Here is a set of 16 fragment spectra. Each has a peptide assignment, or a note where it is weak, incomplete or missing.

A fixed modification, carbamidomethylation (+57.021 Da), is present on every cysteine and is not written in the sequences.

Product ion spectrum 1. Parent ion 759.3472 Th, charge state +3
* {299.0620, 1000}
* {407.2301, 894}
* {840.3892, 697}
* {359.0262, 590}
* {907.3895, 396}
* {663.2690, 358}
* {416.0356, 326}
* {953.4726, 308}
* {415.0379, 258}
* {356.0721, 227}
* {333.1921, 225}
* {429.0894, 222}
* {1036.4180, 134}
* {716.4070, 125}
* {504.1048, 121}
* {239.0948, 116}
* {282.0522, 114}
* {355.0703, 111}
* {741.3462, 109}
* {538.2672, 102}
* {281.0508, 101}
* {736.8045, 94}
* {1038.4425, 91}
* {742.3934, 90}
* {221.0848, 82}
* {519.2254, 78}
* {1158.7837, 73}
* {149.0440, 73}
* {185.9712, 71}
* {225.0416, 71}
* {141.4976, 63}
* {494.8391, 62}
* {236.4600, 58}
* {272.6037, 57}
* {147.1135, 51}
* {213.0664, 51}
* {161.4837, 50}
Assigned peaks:
147.1135 y1
407.2301 y3
538.2672 y4
840.3892 y8
953.4726 y9
663.2690 b5
907.3895 b7
1036.4180 b8
Sequences that fit: {"KEM[Oxidation]EEPFEASQIGSSAMPYK picked at isotope +1": "fairly confident"}
Bond coverage: 8 of 19

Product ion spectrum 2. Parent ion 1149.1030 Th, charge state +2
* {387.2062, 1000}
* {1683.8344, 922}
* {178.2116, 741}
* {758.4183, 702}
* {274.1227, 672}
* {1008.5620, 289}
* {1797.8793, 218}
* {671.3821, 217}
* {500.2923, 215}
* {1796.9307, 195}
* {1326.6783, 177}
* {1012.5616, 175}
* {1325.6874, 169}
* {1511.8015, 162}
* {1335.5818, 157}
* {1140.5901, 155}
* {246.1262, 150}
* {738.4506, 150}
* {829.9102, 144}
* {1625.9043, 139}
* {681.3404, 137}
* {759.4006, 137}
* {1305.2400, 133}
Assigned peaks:
671.3821 y7
758.4183 y8
1008.5620 y10
1325.6874 y13
1683.8344 y17
1796.9307 y18
274.1227 b2
387.2062 b3
500.2923 b4
246.1262 a2
Sequences that fit: {"CLLLLGDSVTTDHISPAGSIAR picked at isotope +1": "fairly confident"}
Bond coverage: 8 of 21

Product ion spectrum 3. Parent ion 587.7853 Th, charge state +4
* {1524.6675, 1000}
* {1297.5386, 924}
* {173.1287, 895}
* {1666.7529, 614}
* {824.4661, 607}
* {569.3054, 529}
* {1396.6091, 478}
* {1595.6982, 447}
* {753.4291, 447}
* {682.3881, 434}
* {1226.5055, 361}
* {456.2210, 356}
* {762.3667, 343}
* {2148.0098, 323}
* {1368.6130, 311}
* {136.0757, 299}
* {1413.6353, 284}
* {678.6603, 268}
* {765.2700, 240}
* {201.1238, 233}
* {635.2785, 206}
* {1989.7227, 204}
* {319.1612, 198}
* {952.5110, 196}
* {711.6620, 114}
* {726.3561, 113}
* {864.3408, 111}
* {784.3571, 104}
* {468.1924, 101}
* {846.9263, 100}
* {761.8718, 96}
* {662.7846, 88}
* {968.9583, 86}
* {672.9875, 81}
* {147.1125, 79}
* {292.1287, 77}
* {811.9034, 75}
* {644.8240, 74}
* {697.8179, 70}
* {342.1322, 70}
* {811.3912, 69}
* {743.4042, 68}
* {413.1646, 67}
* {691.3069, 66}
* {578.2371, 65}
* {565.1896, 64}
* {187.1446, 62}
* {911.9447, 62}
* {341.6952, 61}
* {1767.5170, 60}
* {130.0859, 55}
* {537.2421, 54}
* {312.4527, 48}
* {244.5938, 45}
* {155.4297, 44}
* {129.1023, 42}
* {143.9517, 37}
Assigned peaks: none made
Sequences that fit: unknown

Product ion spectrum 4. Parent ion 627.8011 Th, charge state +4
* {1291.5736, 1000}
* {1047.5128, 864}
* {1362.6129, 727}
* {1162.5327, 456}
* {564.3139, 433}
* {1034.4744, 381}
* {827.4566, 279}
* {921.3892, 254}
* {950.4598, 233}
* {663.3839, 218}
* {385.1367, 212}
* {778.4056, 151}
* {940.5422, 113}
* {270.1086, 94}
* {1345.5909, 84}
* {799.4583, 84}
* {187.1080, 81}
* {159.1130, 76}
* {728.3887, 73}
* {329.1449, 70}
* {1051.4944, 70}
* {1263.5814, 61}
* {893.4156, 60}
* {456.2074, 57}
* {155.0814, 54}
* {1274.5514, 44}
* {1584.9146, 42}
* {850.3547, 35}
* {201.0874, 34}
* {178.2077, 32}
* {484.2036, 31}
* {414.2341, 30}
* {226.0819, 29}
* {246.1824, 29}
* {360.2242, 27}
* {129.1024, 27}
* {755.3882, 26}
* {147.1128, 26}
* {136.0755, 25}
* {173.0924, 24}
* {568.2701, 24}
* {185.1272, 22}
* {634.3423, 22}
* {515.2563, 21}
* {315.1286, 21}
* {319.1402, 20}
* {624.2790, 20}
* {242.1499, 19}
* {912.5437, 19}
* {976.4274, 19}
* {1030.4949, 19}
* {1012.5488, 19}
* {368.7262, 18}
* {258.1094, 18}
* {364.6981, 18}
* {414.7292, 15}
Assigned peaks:
147.1128 y1
246.1824 y2
360.2242 y3
564.3139 y5
663.3839 y6
778.4056 y7
950.4598 y9
1047.5128 y10
187.1080 b2
850.3547 b7
921.3892 b8
1034.4744 b9
1162.5327 b10
1291.5736 b11
1362.6129 b12
129.1024 y1-H2O
1030.4949 y10-NH3
515.2563 y10-H2O++
1274.5514 b11-NH3
1345.5909 b12-NH3
159.1130 a2
1263.5814 a11
155.0814 int PG
173.0924 int EA-CO
185.1272 int AL
201.0874 int EA
242.1499 int LQ
258.1094 int QE
270.1086 int PGD
319.1402 int GFN
329.1449 int QEA
385.1367 int PGDN[Deamidated]
484.2036 int PGDN[Deamidated]V
Sequences that fit: {"SVEMHHEALQEAVPGDN[Deamidated]VGFNVK": "confident"}
Precursor error: +0.1 ppm | Bond coverage: 15 of 22

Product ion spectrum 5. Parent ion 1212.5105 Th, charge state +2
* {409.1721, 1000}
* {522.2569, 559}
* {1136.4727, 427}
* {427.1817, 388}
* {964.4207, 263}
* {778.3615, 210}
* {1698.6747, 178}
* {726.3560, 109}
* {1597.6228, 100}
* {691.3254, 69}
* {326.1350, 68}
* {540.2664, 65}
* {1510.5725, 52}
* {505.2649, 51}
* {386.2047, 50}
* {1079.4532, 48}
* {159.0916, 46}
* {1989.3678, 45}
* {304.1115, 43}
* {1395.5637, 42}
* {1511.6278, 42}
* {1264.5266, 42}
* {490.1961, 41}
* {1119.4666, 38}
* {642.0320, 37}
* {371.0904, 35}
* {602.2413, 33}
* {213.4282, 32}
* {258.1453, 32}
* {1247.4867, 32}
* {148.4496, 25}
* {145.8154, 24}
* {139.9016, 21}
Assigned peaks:
505.2649 y4
691.3254 y6
778.3615 y7
964.4207 y9
1079.4532 y10
1136.4727 y11
1264.5266 y12
1395.5637 y13
1510.5725 y14
1597.6228 y15
1698.6747 y16
326.1350 b3
427.1817 b4
540.2664 b5
726.3560 b6
258.1453 y2-NH3
386.2047 y3-H2O
1247.4867 y12-NH3
409.1721 b4-H2O
522.2569 b5-H2O
304.1115 int TSD
490.1961 int WTSD
159.0916 immonium W
Sequences that fit: {"DN[Ammonia-loss]LTLWTSDMQGDGESGETEQK": "leaning"}

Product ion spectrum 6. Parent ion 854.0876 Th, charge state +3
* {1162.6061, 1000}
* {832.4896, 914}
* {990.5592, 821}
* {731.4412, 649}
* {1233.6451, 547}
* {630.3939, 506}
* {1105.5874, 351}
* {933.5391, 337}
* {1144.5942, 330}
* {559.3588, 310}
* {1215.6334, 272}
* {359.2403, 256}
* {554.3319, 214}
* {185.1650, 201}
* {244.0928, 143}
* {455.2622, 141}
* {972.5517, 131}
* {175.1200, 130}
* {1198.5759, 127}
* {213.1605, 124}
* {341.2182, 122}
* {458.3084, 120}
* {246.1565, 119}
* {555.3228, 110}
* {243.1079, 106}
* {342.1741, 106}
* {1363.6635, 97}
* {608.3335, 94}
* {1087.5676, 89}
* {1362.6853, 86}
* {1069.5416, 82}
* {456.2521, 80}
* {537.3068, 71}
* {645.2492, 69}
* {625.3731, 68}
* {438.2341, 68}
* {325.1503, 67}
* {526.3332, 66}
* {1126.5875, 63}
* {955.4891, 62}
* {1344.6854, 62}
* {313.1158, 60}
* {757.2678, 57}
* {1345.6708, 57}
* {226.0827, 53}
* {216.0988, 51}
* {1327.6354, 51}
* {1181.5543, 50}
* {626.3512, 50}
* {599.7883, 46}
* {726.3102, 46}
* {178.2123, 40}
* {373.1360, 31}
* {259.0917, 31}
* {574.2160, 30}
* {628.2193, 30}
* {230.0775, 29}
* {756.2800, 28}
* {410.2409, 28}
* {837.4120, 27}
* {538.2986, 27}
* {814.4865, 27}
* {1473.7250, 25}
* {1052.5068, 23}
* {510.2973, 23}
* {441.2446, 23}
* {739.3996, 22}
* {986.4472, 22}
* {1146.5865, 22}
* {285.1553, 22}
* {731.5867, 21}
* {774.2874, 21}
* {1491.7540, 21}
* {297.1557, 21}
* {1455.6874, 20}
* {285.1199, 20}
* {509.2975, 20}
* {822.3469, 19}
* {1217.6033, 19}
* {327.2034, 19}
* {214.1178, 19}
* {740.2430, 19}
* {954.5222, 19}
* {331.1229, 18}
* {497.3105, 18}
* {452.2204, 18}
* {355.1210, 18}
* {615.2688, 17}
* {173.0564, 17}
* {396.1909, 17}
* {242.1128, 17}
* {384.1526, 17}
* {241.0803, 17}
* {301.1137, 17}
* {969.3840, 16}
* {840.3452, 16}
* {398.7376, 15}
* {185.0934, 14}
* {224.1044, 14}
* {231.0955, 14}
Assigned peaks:
175.1200 y1
246.1565 y2
359.2403 y3
458.3084 y4
559.3588 y5
630.3939 y6
731.4412 y7
832.4896 y8
933.5391 y9
990.5592 y10
1105.5874 y11
1162.6061 y12
1233.6451 y13
1362.6853 y14
1491.7540 y15
213.1605 b2
341.2182 b3
455.2622 b4
554.3319 b5
625.3731 b6
739.3996 b7
955.4891 b9
1069.5416 b10
1198.5759 b11
1327.6354 b12
1455.6874 b14
814.4865 y8-H2O
972.5517 y10-H2O
1087.5676 y11-H2O
1144.5942 y12-H2O
1215.6334 y13-H2O
1344.6854 y14-H2O
1345.6708 y14-NH3
1473.7250 y15-H2O
438.2341 b4-NH3
537.3068 b5-NH3
608.3335 b6-NH3
837.4120 b8-NH3
1052.5068 b10-NH3
1181.5543 b11-NH3
185.1650 a2
526.3332 a5
173.0564 int GD
214.1178 int NV
216.0988 int TN
226.0827 int NE-H2O
230.0775 int NN[Deamidated]
241.0803 int EE-H2O
243.1079 int QN
244.0928 int NE
259.0917 int EE
285.1553 int NVA
301.1137 int ANN[Deamidated]
313.1158 int NN[Deamidated]T-H2O
331.1229 int NN[Deamidated]T
373.1360 int NEE
441.2446 int VQNV
Sequences that fit: {"LVQNVANN[Deamidated]TNEEAGDGTTTATVLAR": "leaning", "LVQNVAN[Deamidated]NTNEEAGDGTTTATVLAR": "doubtful"}
The doubt is over which residue is modified.

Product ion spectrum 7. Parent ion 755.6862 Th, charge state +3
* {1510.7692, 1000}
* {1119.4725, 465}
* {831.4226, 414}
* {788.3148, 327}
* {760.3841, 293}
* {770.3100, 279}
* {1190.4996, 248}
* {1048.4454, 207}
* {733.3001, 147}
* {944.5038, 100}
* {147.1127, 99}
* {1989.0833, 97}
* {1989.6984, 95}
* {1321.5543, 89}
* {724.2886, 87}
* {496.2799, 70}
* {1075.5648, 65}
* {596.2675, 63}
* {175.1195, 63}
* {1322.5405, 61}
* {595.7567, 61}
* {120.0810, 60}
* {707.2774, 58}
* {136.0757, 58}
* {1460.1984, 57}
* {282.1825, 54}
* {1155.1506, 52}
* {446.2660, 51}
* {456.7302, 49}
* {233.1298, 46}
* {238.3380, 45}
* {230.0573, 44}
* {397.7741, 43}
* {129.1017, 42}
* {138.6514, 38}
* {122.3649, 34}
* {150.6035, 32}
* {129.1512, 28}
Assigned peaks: none made
Sequences that fit: no confident match

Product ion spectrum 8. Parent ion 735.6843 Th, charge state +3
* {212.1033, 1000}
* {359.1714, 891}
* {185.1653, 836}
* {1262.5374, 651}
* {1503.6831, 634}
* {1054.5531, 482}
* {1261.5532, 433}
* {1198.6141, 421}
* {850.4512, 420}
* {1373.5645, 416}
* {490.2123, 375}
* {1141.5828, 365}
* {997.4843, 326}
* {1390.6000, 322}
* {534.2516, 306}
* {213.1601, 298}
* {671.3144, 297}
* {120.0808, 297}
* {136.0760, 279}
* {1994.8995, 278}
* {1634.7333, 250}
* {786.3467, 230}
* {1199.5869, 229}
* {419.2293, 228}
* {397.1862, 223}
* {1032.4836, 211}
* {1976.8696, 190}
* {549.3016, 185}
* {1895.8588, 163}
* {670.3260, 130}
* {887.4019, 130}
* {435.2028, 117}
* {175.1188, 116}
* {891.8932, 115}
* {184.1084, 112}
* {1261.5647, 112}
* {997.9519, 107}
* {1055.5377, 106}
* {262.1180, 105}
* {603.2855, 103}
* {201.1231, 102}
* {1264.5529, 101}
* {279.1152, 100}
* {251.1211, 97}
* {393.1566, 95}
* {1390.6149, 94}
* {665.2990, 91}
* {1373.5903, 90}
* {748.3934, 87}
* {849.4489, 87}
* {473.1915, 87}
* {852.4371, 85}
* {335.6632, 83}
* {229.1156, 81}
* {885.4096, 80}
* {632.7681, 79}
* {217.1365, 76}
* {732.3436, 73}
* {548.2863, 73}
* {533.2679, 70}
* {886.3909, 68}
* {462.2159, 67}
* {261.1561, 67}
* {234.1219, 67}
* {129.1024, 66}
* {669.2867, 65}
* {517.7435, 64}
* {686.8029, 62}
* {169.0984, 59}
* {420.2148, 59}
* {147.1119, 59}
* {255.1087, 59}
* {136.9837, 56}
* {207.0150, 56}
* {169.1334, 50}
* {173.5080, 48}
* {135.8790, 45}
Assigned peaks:
147.1119 y1
261.1561 y3
419.2293 y5
534.2516 y6
671.3144 y7
886.3909 y9
1262.5374 y13
1390.6000 y14
1503.6831 y15
1634.7333 y16
1895.8588 y18
213.1601 b2
129.1024 y1-H2O
1373.5645 y14-NH3
686.8029 y14-H2O++
885.4096 b16-NH3++
185.1653 a2
359.1714 int PNF
393.1566 int NFM
490.2123 int PNFM
120.0808 immonium F
Sequences that fit: {"VIPNFMLQGGDFTNHN[Deamidated]GTGGK": "leaning", "VIPNFMLQ[Deamidated]GGDFTNHNGTGGK": "doubtful", "VIPNFMLQGGDFTN[Deamidated]HNGTGGK": "doubtful"}
The doubt is over which residue is modified.

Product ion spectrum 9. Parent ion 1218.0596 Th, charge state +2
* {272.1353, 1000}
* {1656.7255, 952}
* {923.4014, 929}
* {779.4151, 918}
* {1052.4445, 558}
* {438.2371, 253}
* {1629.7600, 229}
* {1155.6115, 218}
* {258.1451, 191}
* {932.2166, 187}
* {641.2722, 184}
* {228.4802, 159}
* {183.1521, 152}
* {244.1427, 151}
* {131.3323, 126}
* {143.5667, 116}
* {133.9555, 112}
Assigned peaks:
438.2371 y3
779.4151 y6
272.1353 b2
923.4014 b8
1052.4445 b9
1656.7255 b14
258.1451 y2-NH3
244.1427 a2
Sequences that fit: {"RN[Deamidated]GHNEVDEPMFTQPLMYQK": "leaning", "RNGHN[Deamidated]EVDEPMFTQPLMYQK": "doubtful"}
The doubt is over which residue is modified.

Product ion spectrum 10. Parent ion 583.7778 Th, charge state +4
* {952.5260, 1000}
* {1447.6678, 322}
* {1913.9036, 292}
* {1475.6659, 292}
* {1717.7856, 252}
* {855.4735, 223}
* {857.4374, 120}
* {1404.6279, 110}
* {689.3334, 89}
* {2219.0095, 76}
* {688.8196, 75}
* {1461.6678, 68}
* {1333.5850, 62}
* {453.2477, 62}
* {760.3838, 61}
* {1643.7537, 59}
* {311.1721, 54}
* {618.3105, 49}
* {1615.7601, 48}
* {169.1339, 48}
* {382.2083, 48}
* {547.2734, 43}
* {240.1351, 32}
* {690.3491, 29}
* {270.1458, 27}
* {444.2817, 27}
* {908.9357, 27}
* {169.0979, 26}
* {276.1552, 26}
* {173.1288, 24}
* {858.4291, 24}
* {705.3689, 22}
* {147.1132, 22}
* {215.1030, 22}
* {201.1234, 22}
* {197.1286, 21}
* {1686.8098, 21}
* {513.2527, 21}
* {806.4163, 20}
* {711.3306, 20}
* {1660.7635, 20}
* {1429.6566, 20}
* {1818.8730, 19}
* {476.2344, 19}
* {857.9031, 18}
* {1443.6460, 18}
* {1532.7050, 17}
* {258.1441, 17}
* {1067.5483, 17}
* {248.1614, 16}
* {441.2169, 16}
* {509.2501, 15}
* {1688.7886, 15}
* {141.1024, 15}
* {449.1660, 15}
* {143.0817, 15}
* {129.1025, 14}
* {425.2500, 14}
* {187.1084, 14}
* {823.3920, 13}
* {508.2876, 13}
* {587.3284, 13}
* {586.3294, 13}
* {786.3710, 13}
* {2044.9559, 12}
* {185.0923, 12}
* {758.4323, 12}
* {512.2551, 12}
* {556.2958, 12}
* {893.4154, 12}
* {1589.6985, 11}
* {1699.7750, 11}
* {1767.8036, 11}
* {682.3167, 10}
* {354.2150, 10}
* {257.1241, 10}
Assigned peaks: none made
Sequences that fit: none found

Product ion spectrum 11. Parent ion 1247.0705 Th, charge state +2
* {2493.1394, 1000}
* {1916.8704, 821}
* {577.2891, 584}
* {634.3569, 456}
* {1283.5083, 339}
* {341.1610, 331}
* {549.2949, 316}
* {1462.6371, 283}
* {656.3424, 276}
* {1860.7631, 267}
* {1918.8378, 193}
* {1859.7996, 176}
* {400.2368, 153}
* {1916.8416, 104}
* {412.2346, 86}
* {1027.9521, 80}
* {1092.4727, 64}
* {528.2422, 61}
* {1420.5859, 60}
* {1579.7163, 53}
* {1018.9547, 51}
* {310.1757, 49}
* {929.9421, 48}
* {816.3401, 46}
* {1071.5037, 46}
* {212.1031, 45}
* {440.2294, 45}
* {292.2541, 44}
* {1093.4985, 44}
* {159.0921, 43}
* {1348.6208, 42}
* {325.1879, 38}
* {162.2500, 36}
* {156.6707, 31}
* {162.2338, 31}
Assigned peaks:
310.1757 y2
634.3569 y5
1348.6208 y11
1462.6371 y12
1916.8416 y16
341.1610 b3
440.2294 b4
577.2891 b5
1859.7996 b16
1092.4727 b19++
1018.9547 y17-NH3++
656.3424 b6-H2O
412.2346 a4
549.2949 a5
2493.1394 parent
325.1879 int PNL
159.0921 immonium W
Sequences that fit: {"GPWVHPEIDNPEYTSDPNLYK + a sodium ion in place of a proton (+21.982 Da) (site open)": "tentative"}

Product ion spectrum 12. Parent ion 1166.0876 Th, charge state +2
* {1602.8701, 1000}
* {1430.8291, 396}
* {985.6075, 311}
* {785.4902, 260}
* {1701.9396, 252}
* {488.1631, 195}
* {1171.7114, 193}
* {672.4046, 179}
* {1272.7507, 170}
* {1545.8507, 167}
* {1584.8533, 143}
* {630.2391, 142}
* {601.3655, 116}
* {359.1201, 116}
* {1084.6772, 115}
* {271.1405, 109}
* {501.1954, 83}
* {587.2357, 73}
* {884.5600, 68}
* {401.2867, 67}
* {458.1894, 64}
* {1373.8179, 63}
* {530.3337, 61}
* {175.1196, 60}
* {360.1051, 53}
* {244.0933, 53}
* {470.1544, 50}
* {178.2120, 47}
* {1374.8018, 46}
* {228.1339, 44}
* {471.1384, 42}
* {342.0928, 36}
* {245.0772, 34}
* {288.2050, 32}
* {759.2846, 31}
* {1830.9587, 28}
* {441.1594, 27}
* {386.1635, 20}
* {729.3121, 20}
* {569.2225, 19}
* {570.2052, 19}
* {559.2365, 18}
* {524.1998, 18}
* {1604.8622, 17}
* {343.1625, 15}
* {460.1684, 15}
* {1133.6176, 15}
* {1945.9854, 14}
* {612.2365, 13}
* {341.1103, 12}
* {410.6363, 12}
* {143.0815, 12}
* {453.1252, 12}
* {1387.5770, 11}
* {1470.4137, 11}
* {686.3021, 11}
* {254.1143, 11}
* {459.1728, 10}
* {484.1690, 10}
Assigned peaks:
175.1196 y1
288.2050 y2
401.2867 y3
530.3337 y4
601.3655 y5
672.4046 y6
785.4902 y7
884.5600 y8
985.6075 y9
1084.6772 y10
1171.7114 y11
1272.7507 y12
1373.8179 y13
1430.8291 y14
1545.8507 y15
1602.8701 y16
1701.9396 y17
1830.9587 y18
1945.9854 y19
143.0815 b1
271.1405 b2
386.1635 b3
501.1954 b4
630.2391 b5
729.3121 b6
1584.8533 y16-H2O
254.1143 b2-NH3
484.1690 b4-NH3
612.2365 b5-H2O
244.0933 int QD
245.0772 int DE
342.0928 int DDE-H2O
359.1201 int QDD
360.1051 int DDE
459.1728 int DDEV
488.1631 int QDDE
Sequences that fit: {"[Carbamyl]-VQDDEVGDGTTSVTVLAAELLR": "leaning"}

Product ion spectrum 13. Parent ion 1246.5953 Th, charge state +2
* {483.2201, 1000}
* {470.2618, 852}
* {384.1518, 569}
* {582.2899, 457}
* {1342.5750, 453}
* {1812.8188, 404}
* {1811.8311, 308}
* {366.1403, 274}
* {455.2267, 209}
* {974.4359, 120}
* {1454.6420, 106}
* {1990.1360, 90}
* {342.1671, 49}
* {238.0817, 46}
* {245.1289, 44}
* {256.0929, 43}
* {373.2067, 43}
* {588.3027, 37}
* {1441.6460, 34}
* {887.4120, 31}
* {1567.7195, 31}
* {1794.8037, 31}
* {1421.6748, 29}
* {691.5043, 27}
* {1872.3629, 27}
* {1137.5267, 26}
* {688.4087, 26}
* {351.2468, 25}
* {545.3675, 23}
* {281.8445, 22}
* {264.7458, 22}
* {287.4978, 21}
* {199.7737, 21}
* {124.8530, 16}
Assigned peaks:
373.2067 y3
470.2618 y4
887.4120 y8
974.4359 y9
1454.6420 y13
1567.7195 y14
1811.8311 y16
256.0929 b3
384.1518 b4
483.2201 b5
582.2899 b6
1794.8037 y16-NH3
238.0817 b3-H2O
366.1403 b4-H2O
455.2267 a5
245.1289 int PF
588.3027 int PFLTE
Sequences that fit: {"GN[Ammonia-loss]TQVVVPFLTESYSSSQDPPEK": "leaning"}

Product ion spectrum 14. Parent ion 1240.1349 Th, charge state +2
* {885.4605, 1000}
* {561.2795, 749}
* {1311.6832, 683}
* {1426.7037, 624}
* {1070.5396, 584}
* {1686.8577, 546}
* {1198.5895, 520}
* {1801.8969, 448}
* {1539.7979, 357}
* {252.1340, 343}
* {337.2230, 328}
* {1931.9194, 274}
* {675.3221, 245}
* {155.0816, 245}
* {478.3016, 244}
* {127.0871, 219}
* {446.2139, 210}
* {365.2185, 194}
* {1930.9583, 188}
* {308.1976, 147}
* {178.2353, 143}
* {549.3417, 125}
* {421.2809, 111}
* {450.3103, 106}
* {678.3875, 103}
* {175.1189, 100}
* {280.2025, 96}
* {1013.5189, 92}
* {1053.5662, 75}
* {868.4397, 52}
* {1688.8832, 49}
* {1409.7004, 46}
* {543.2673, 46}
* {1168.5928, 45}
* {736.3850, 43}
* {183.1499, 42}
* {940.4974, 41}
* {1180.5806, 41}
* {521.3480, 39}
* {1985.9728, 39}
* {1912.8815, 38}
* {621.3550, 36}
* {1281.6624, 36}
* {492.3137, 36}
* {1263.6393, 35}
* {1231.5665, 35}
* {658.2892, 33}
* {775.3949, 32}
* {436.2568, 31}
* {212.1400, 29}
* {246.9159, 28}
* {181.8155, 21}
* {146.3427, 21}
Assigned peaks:
175.1189 y1
561.2795 y4
675.3221 y5
885.4605 y7
1013.5189 y8
1070.5396 y9
1198.5895 y10
1311.6832 y11
1426.7037 y12
1539.7979 y13
1686.8577 y14
1801.8969 y15
1930.9583 y16
155.0816 b2
252.1340 b3
365.2185 b4
478.3016 b5
549.3417 b6
678.3875 b7
1053.5662 b10
1168.5928 b11
1281.6624 b12
446.2139 y3-H2O
543.2673 y4-H2O
658.2892 y5-NH3
868.4397 y7-NH3
1180.5806 y10-H2O
1409.7004 y12-NH3
775.3949 b8-H2O
127.0871 a2
337.2230 a4
450.3103 a5
521.3480 a6
308.1976 int PPI
421.2809 int PPIL
Sequences that fit: {"GPPILAEDFLDIQGQPINPW[Oxidation]SR": "leaning", "GPPILAEDFLDIQGQPINP[Oxidation]WSR": "doubtful"}
The doubt is over which residue is modified.

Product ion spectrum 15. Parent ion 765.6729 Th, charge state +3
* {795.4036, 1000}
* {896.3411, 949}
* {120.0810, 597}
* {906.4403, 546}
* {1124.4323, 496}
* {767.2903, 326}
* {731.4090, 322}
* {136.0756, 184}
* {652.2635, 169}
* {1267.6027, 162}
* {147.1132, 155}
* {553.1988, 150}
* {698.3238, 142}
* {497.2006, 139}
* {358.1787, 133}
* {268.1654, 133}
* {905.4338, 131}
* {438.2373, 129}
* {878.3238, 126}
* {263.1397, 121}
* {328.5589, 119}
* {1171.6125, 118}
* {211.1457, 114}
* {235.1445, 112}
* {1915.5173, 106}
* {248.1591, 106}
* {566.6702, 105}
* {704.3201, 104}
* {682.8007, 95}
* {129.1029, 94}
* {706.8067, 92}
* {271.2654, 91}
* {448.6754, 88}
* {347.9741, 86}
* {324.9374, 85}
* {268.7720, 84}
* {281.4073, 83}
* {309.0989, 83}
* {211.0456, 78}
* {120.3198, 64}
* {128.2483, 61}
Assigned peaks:
147.1132 y1
438.2373 y3
795.4036 y6
553.1988 b5
652.2635 b6
767.2903 b7
896.3411 b8
448.6754 b8++
497.2006 b9++
1124.4323 b10
129.1029 y1-H2O
731.4090 y6-CH4SO
906.4403 y7-NH3
878.3238 b8-H2O
211.1457 int PL
358.1787 int PLM[Oxidation]
120.0810 immonium F
136.0756 immonium Y
Sequences that fit: {"N[Deamidated]GHNEVDEPMFTQPLM[Oxidation]YQK": "leaning", "NGHN[Deamidated]EVDEPMFTQPLM[Oxidation]YQK": "doubtful"}
The doubt is over which residue is modified.

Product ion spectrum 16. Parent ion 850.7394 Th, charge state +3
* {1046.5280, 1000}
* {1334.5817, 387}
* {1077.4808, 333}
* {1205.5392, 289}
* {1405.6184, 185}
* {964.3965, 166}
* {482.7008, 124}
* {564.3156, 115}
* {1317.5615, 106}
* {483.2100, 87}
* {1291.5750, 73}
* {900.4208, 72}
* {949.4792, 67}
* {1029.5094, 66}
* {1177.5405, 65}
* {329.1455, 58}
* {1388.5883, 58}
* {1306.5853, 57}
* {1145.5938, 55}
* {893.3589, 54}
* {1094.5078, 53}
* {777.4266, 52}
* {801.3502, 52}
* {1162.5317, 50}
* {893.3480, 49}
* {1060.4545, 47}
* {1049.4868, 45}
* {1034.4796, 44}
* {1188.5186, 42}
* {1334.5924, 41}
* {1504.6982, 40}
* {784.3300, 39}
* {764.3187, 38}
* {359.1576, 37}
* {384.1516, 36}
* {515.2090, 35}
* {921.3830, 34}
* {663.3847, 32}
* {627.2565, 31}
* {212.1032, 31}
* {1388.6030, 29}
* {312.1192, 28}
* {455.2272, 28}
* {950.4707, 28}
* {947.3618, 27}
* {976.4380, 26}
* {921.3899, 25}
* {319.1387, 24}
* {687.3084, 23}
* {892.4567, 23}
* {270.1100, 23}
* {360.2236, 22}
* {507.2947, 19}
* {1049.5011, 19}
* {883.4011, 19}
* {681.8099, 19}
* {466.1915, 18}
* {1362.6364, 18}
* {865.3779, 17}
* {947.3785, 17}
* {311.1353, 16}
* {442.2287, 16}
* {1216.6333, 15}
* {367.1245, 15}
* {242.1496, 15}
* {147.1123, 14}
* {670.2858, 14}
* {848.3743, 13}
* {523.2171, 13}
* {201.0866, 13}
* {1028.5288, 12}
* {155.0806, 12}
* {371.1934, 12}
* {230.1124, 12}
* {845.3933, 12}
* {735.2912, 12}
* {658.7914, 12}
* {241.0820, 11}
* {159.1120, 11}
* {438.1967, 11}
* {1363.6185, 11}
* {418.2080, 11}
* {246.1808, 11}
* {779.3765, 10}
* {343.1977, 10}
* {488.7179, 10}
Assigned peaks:
147.1123 y1
246.1808 y2
360.2236 y3
507.2947 y4
564.3156 y5
663.3847 y6
777.4266 y7
892.4567 y8
949.4792 y9
1046.5280 y10
1145.5938 y11
1216.6333 y12
230.1124 b2
359.1576 b3
627.2565 b5
764.3187 b6
893.3589 b7
964.3965 b8
482.7008 b8++
1077.4808 b9
1205.5392 b10
1334.5817 b11
1405.6184 b12
1504.6982 b13
343.1977 y3-NH3
1028.5288 y10-H2O
1029.5094 y10-NH3
212.1032 b2-H2O
1188.5186 b10-NH3
1317.5615 b11-NH3
658.7914 b11-H2O++
1388.5883 b12-NH3
1049.4868 a9
1177.5405 a10
1306.5853 a11
155.0806 int PG
201.0866 int EA
242.1496 int LQ
270.1100 int PGD
311.1353 int QEA-H2O
319.1387 int GFN
329.1455 int QEA
371.1934 int LQE
384.1516 int PGDN
418.2080 int NVGF
442.2287 int EALQ
Sequences that fit: {"[Carbamyl]-SVEMHHEALQEAVPGDNVGFNVK": "fairly confident"}
Precursor error: -0.2 ppm | Bond coverage: 20 of 22

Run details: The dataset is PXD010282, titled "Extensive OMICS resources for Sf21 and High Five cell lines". Organisms in this study: Spodoptera frugiperda and Trichoplusia ni. Proteins were subjected to digestion with trypsin. Charge deconvolution was applied to those fragments whose charge was readable.